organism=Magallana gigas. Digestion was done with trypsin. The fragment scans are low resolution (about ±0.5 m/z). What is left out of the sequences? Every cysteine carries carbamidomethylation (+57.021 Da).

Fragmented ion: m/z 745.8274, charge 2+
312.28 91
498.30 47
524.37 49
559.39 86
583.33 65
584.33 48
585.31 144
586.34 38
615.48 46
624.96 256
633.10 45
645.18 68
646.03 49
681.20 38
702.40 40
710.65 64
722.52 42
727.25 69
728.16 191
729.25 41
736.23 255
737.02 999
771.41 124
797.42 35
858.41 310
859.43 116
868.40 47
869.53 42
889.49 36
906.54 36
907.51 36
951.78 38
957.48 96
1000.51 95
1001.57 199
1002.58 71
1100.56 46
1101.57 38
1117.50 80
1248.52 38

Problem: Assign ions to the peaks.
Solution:
312.28,y2
498.30,y4
585.31,y5
771.41,y6
858.41,y7
957.48,y8
1117.50,y9
559.39,y9²⁺
1248.52,y10
624.96,y10²⁺
906.54,b7
1100.56,y9-NH3
702.40,b6-H2O
737.02,precursor-H2O²⁺
586.34,y5 isotope
859.43,y7 isotope
1101.57,y9-NH3 isotope

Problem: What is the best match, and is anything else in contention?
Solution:
* EIMCVSWSADHR (99%)

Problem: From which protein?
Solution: Dihydrolipoamide acetyltransferase component of pyruvate dehydrogenase complex (A0A8W8IKB9), residues 449 to 460; the same sequence is also encoded elsewhere (other genes: 4).

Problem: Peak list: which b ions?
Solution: b7.

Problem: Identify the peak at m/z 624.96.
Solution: Peak m/z 624.96 -> y10²⁺: the last 10 residues (MCVSWSADHR), charge 2+.

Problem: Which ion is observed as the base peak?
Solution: The peak at m/z 737.02 belongs to precursor-H2O²⁺, i.e. the whole peptide after loss of water.